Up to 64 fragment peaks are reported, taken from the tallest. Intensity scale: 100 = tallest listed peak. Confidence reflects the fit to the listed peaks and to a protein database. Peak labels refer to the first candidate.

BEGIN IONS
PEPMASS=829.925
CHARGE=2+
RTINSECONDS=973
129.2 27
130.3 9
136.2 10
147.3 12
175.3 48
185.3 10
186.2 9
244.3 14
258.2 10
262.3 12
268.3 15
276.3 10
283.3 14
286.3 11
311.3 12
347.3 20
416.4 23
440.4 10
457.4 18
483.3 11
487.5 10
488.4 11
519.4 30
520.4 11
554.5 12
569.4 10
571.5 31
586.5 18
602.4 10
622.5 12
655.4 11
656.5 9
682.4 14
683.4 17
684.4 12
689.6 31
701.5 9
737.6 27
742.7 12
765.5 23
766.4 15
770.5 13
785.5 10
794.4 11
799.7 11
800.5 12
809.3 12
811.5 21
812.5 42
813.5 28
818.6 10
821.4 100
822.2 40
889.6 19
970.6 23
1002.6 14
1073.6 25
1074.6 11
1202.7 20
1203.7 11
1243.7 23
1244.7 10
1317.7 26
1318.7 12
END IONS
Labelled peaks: 175.3 is y1+ +R | 416.4 is y3+ +LQ | 602.4 is y5+ +GE | 689.6 is y6+ +S | 818.6 is y7+ +E | 889.6 is y8+ +A | 1002.6 is y9+ +L | 1073.6 is y10+ +A | 1202.7 is y11+ +E | 1317.7 is y12+ +D | 737.6 is y13++ +R | 186.2 is b1+ +(+57.02)-K | 457.4 is b3+ +RD | 586.5 is b4+ +E | 770.5 is b6+ +AL | 970.6 is b8+ +AE | 1243.7 is b11+ +SGE | 286.3 is y2-NH3+ | 800.5 is y7-H2O+ | 440.4 is b3-NH3+ | 569.4 is b4-NH3+ | 821.4 is p-H2O++ | 1074.6 is y10+ iso1 | 1203.7 is y11+ iso1 | 1244.7 is b11+ iso1 | 1318.7 is y12+ iso1
Peptide call: (+57.02)-KRDEALAESGELQR
ID confidence: 0.80
Not ruled out: none close
Measured neutral mass: 1657.835 Da

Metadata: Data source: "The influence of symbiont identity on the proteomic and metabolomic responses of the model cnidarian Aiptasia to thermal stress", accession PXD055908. Organism of origin: Exaiptasia diaphana. Proteins were proteolysed with trypsin. Instrument = Orbitrap Fusion Lumos; fragmentation = HCD. MS2 resolution: low (0.5 m/z tolerance).